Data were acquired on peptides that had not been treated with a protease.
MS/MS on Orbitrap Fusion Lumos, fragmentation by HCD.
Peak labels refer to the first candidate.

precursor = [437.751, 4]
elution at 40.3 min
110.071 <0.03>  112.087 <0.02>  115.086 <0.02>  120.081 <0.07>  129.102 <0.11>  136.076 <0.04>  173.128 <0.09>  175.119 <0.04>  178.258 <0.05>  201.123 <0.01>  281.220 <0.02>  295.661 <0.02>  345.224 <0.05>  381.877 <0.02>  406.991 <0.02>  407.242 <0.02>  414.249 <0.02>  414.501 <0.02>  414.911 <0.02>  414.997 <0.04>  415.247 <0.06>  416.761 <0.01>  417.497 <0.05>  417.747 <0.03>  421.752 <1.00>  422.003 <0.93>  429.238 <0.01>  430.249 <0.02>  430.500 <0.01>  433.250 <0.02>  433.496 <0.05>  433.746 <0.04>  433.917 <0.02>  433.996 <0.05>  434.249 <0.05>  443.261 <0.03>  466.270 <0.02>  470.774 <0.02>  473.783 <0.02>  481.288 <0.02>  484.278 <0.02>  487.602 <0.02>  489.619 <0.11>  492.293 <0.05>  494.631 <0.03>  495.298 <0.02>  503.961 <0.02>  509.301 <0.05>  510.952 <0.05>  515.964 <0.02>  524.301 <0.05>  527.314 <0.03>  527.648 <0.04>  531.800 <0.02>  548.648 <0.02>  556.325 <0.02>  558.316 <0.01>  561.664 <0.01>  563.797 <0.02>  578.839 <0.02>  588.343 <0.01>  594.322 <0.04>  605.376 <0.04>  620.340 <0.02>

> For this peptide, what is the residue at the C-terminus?
Arginine, i.e. R.

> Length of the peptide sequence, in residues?
15 residues long.

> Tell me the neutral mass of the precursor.
Mass (neutral) 1746.975 Da, computed as (m/z − 1.00728) × 4.

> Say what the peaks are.
175.119 [y1]; 345.224 [y3]; 492.293 [y4]; 605.376 [y5]; 416.761 [y7 2+]; 473.783 [y8 2+]; 509.301 [y9 2+]; 201.123 [b2]; 381.877 [b10 3+]; 487.602 [b13 3+]; 578.839 [y10-NH3 2+]; 563.797 [b10-NH3 2+]; 620.340 [b11-NH3 2+]; 173.128 [a2]; 421.752 [precursor-CH4SO 4+]; 433.250 [precursor-H2O 4+]; 433.496 [precursor-NH3 4+]; 112.087 [Imm-R-NH3]; 120.081 [Imm-F]; 422.003 [precursor-CH4SO 4+ iso1]; 433.746 [precursor-NH3 4+ iso1]; 433.996 [precursor-NH3 4+ iso2]; 434.249 [precursor-NH3 4+ iso3]

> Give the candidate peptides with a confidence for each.
SLRM(ox)ARANARLFGIR
Match probability: 99%

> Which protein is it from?
Large ribosomal subunit protein eL13 (RPL13, P26373), residues 181 to 195.

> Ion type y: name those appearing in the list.
y1, y3, y4, y5, y7, y8 and y9.